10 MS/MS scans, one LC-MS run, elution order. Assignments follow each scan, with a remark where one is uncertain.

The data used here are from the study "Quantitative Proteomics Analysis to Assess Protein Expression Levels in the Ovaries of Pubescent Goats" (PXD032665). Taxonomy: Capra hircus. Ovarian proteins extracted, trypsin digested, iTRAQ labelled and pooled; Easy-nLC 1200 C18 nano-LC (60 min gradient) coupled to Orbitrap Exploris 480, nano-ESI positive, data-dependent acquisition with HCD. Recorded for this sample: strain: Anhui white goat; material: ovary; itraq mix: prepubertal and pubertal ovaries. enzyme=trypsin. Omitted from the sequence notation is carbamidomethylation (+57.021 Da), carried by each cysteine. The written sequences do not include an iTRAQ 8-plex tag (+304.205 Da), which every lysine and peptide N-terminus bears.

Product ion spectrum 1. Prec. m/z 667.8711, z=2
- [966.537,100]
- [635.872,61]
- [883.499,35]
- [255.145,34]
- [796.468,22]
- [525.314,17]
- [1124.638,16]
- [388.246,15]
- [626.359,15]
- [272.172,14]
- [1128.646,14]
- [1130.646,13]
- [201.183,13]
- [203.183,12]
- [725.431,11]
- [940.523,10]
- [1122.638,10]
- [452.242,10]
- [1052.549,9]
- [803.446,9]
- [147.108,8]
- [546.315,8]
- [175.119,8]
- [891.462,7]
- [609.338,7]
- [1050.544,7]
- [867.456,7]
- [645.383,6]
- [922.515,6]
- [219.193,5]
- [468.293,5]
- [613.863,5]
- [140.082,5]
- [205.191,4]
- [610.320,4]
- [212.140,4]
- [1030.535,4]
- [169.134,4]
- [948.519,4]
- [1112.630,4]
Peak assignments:
* 175.119 = y1 +R
* 272.172 = y2 +P
* 468.293 = y4 +PV
* 525.314 = y5 +G
* 626.359 = y6 +T
* 725.431 = y7 +V
* 796.468 = y8 +A
* 883.499 = y9 +S
* 610.320 = b3 +M[Oxidation]SA
* 867.456 = b6 +VTG
* 255.145 = y2-NH3
* 609.338 = y6-NH3
* 546.315 = b3-CH4SO
* 645.383 = b4-CH4SO
* 635.872 = parent-CH4SO²⁺
Candidate sequences:
  M[Oxidation]SAVTGPVPR | 99%
Formula: C50[13C]7H99N16[15N]O17S; Calculated mass: 1333.7331 Da; Error: -4.1 ppm; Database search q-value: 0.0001

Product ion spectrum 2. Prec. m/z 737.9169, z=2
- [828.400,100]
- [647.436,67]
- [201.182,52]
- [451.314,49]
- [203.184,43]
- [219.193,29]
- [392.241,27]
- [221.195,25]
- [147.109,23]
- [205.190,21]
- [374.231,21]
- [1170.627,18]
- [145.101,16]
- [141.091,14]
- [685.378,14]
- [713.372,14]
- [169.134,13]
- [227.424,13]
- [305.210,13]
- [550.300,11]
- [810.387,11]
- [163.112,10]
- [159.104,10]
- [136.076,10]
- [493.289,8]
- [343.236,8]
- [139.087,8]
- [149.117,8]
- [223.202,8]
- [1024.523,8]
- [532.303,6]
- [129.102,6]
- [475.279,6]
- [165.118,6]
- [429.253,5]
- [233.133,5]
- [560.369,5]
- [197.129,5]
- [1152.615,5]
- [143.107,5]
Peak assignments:
* 451.314 = y1 +K
* 647.436 = y3 +PV
* 392.241 = b1 +S
* 493.289 = b2 +T
* 713.372 = b4 +GY
* 828.400 = b5 +D
* 1024.523 = b7 +PV
* 475.279 = b2-H2O
* 532.303 = b3-H2O
* 810.387 = b5-H2O
* 685.378 = a4
* 169.134 = int. PV-CO
* 197.129 = int. PV
* 136.076 = Imm-Y
* 305.210 = cleaved tag
Candidate sequences:
  STGYDPVK | 98%
Formula: C52[13C]14H107N15[15N]2O20; Calculated mass: 1473.8289 Da; Error: -6.5 ppm; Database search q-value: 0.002

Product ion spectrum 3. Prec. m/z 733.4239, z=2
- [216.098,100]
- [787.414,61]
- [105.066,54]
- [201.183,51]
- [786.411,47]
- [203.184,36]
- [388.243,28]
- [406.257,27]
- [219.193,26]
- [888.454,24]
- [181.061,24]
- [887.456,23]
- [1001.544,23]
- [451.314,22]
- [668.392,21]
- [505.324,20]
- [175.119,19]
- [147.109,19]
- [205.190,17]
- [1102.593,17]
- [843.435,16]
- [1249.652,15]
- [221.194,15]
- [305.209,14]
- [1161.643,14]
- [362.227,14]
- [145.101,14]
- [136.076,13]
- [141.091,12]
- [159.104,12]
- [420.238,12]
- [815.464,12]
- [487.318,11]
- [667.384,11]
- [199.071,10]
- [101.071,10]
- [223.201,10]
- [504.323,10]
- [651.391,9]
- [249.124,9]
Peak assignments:
* 451.314 = y1 +K
* 651.391 = y3 +AE
* 406.257 = b1 +T
* 505.324 = b2 +V
* 668.392 = b3 +Y
* 487.318 = b2-H2O
* 136.076 = Imm-Y
* 305.209 = cleaved tag
Candidate sequences:
  TVYFAEK | 90%
Formula: C55[13C]14H108N14[15N]2O18; Calculated mass: 1464.8438 Da; Error: -7.2 ppm; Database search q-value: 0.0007; From protein: Cysteine-rich protein 2 (CRIP2, A0A452DTM9)

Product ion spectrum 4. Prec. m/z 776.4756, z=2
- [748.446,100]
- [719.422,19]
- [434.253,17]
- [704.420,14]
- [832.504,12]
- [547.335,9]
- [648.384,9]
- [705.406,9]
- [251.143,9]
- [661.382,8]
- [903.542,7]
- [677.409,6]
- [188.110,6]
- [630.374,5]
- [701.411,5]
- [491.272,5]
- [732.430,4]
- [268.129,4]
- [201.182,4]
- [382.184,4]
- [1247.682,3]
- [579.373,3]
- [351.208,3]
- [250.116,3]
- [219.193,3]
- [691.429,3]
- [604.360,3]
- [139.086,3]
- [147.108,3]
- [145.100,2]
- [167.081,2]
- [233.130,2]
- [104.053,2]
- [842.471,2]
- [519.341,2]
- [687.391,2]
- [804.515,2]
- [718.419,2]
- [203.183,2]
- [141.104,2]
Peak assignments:
* 434.253 = b1 +E
Candidate sequences:
  ESLLSVAPK | 45%

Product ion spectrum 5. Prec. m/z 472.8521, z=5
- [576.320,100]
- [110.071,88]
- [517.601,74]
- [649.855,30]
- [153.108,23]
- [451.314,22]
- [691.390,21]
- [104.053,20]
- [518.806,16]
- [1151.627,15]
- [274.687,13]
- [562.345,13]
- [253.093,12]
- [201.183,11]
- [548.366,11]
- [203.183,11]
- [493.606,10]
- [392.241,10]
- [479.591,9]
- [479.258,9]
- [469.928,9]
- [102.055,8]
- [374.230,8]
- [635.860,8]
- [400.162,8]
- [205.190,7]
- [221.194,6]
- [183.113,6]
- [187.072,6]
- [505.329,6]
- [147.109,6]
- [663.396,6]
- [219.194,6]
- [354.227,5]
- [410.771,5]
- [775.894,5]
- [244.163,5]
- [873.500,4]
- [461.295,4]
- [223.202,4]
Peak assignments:
* 451.314 = y1 +K
* 548.366 = y2 +P
* 274.687 = y2²⁺
* 354.227 = b3²⁺ +RVF
* 410.771 = b4²⁺ +I
* 461.295 = b5²⁺ +T
* 518.806 = b6²⁺ +D
* 1151.627 = b7 +D
* 576.320 = b7²⁺
* 649.855 = b8²⁺ +F
* 479.258 = b9³⁺ +H
* 775.894 = b10²⁺ +D
* 517.601 = b10³⁺
* 253.093 = int. HD
* 400.162 = int. DFH
* 104.053 = Imm-M
* 110.071 = Imm-H
* 479.591 = b9³⁺+i
Candidate sequences:
  RVFITDDFHDMMPK | 99%
Formula: C92[13C]14H166N26[15N]2O28S2; Calculated mass: 2359.2278 Da; Error: -1.6 ppm; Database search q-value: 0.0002; From protein: Endoplasmin (HSP90B1, A0A452E1J7)

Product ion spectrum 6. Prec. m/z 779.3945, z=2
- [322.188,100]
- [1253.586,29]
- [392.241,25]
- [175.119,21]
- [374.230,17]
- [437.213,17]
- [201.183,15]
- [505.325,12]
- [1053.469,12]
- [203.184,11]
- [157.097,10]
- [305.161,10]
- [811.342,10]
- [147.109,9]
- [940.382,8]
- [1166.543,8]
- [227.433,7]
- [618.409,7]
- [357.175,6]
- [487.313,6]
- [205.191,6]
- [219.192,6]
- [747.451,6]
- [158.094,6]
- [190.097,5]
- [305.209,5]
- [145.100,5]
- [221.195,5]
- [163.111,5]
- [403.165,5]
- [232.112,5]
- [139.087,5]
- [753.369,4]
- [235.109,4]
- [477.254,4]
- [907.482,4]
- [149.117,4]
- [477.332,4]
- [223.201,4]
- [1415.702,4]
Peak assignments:
* 175.119 = y1 +R
* 322.188 = y2 +F
* 437.213 = y3 +D
* 811.342 = y6 +CVD
* 940.382 = y7 +E
* 1053.469 = y8 +I
* 1166.543 = y9 +I
* 392.241 = b1 +S
* 505.325 = b2 +I
* 618.409 = b3 +I
* 747.451 = b4 +E
* 907.482 = b5 +C
* 158.094 = y1-NH3
* 305.161 = y2-NH3
* 487.313 = b2-H2O
* 477.332 = a2
* 403.165 = int. IEC
* 305.209 = cleaved tag
Candidate sequences:
  SIIECVDDFR | 99%
Formula: C60[13C]7H108N17[15N]O22S; Calculated mass: 1556.7811 Da; Error: -4.3 ppm; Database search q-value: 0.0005

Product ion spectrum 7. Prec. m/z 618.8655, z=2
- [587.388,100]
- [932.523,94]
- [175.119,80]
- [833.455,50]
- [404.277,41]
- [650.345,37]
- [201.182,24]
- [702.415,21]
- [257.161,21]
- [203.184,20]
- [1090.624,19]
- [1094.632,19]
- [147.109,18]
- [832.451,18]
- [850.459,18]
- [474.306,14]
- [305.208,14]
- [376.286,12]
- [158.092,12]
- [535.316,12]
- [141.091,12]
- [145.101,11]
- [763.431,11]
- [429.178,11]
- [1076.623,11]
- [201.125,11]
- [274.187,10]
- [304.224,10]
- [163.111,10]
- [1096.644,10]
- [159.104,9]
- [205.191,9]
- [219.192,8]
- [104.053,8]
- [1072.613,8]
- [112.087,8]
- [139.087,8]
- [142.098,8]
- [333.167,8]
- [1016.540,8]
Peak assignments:
* 175.119 = y1 +R
* 274.187 = y2 +V
* 474.306 = y4 +SI
* 587.388 = y5 +L
* 702.415 = y6 +D
* 833.455 = y7 +M
* 404.277 = b1 +V
* 535.316 = b2 +M
* 650.345 = b3 +D
* 763.431 = b4 +L
* 850.459 = b5 +S
* 158.092 = y1-NH3
* 257.161 = y2-NH3
* 832.451 = b5-H2O
* 376.286 = a1
* 201.125 = int. LS
* 104.053 = Imm-M
* 112.087 = Imm-R-NH3
Candidate sequences:
  VMDLSIVR | 99%
Formula: C47[13C]7H97N14[15N]O15S; Calculated mass: 1235.7214 Da; Error: -4.0 ppm; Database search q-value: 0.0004; From protein: Nuclear factor NF-kappa-B p100 subunit (NFKB2, A0A452FBW1)

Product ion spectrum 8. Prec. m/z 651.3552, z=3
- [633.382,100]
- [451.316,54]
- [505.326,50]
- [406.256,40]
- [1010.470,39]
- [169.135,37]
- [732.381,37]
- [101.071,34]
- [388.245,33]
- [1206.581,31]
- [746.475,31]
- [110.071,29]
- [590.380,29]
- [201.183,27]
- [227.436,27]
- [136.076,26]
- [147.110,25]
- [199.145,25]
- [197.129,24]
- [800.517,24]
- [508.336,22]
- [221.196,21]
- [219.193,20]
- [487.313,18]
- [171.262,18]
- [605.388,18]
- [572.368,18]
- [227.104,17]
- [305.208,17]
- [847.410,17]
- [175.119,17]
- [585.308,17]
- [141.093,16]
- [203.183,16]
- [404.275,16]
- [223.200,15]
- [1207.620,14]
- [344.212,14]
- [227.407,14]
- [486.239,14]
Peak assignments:
* 175.119 = y1 +R
* 486.239 = y4 +SHS
* 585.308 = y5 +V
* 732.381 = y6 +F
* 847.410 = y7 +D
* 1010.470 = y8 +Y
* 1206.581 = y10 +PV
* 406.256 = b1 +T
* 505.326 = b2 +V
* 633.382 = b3 +Q
* 746.475 = b4 +I
* 487.313 = b2-H2O
* 605.388 = a3
* 169.135 = int. PV-CO
* 197.129 = int. PV
* 101.071 = Imm-Q
* 110.071 = Imm-H
* 136.076 = Imm-Y
Candidate sequences:
  TVQIPVYDFVSHSR | 99%
Formula: C82[13C]7H138N23[15N]O25; Calculated mass: 1951.0470 Da; Error: -1.7 ppm; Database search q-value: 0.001

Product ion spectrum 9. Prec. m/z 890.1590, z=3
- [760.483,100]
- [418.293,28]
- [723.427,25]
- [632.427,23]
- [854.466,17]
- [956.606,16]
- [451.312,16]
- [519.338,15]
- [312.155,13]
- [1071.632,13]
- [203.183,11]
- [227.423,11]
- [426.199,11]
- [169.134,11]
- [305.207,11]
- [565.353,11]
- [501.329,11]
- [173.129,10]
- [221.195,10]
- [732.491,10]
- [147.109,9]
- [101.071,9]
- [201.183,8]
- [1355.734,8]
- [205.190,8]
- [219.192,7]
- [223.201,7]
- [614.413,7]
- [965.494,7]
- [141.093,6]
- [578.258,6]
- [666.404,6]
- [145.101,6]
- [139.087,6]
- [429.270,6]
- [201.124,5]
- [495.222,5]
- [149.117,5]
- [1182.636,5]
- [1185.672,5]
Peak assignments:
* 451.312 = y1 +K
* 565.353 = y2 +N
* 666.404 = y3 +T
* 723.427 = y4 +G
* 854.466 = y5 +M
* 1182.636 = y8 +SLQ
* 418.293 = b1 +L
* 519.338 = b2 +T
* 632.427 = b3 +L
* 760.483 = b4 +Q
* 956.606 = b6 +PV
* 1071.632 = b7 +D
* 1185.672 = b8 +N
* 965.494 = y6-NH3
* 501.329 = b2-H2O
* 614.413 = b3-H2O
* 1355.734 = b10-H2O
* 732.491 = a4
* 173.129 = int. IS-CO
* 201.124 = int. IS
* 312.155 = int. PVD
* 426.199 = int. PVDN
* 101.071 = Imm-Q
Candidate sequences:
  LTLQPVDNSTISLQMGTNK | 99%
Formula: C101[13C]14H198N30[15N]2O37S; Calculated mass: 2667.4727 Da; Error: -6.6 ppm; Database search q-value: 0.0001

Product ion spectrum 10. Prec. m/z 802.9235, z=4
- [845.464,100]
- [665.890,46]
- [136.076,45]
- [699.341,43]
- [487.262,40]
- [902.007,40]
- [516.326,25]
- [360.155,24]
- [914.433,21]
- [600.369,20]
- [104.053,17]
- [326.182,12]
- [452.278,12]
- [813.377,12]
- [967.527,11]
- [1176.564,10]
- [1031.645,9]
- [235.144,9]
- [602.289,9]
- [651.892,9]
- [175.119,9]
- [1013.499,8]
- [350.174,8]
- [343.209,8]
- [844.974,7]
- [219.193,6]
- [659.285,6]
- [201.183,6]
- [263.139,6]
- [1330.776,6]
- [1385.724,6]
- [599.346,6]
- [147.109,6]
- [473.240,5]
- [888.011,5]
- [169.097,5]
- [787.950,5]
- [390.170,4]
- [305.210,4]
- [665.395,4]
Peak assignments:
* 175.119 = y1 +R
* 343.209 = y3 +PA
* 487.262 = y5 +GS
* 602.289 = y6 +D
* 699.341 = y7 +P
* 350.174 = y7²⁺
* 813.377 = y8 +N
* 914.433 = y9 +T
* 1013.499 = y10 +V
* 1176.564 = y11 +Y
* 452.278 = b1 +F
* 599.346 = b2 +F
* 1031.645 = b3 +K
* 516.326 = b3²⁺
* 600.369 = b5²⁺ +PA
* 1330.776 = b6 +M
* 665.890 = b6²⁺
* 787.950 = b8²⁺ +PF
* 845.464 = b9²⁺ +D
* 902.007 = b10²⁺ +L
* 967.527 = b11²⁺ +M
* 326.182 = y3-NH3
* 169.097 = int. PA
* 235.144 = int. VY-CO
* 263.139 = int. VY
* 360.155 = int. PFD
* 473.240 = int. PFDL
* 659.285 = int. PAMPFD
* 104.053 = Imm-M
* 136.076 = Imm-Y
* 305.210 = cleaved tag
Candidate sequences:
  FFKPAMPFDLMVYVTNPDGSPAR | 99%
Formula: C135[13C]14H226N34[15N]2O38S2; Calculated mass: 3207.6711 Da; Error: -1.9 ppm; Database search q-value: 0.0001